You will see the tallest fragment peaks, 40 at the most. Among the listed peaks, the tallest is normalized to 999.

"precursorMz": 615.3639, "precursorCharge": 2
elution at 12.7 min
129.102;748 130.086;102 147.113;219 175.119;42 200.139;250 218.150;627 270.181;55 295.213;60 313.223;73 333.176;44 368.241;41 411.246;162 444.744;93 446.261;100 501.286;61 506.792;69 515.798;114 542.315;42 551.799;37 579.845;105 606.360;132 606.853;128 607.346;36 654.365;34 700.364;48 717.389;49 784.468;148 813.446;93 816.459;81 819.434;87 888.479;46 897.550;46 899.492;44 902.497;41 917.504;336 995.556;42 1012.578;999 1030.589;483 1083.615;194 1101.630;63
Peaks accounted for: y1 +K at 147.113 | y2 +A at 218.150 | y3 +D at 333.176 | y4 +L at 446.261 | y6 +RD at 717.389 | y7 +V at 816.459 | y8 +T at 917.504 | y9 +L at 1030.589 | y9 2+ at 515.798 | y10 2+ +K at 579.845 | b2 +AK at 200.139 | b3 +L at 313.223 | b7 at 784.468 | b8 +L at 897.550 | b9 +D at 1012.578 | b9 2+ at 506.792 | b10 +A at 1083.615 | b10 2+ at 542.315 | y1-H2O at 129.102 | y1-NH3 at 130.086 | y6-NH3 at 700.364 | y8-H2O at 899.492 | b3-H2O at 295.213 | b9-NH3 at 995.556 | parent-H2O 2+ at 606.360 | parent-NH3 2+ at 606.853
Leading candidate: AKLTVRDLDAK, near certain
Chemical formula: C53H96N16O17
Theoretical neutral mass: 1228.7139 Da
Intensity explained: 86%
Cleavages seen: 9 of 10
Species: Akkermansia muciniphila
Order not fixed by the main ion series: R6-D7

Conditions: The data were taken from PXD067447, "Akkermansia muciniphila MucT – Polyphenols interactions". Species of origin: Akkermansia muciniphila ATCC BAA-835. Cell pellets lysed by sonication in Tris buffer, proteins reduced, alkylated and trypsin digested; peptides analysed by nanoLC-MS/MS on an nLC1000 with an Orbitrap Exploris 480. Experimental condition: strain: MucT (ATCC BAA-835); material: cells; medium: basal medium; treatment: vehicle control; time: 21 h. Protein cleavage by trypsin. Note that the data were acquired on Orbitrap Exploris 480 with HCD fragmentation.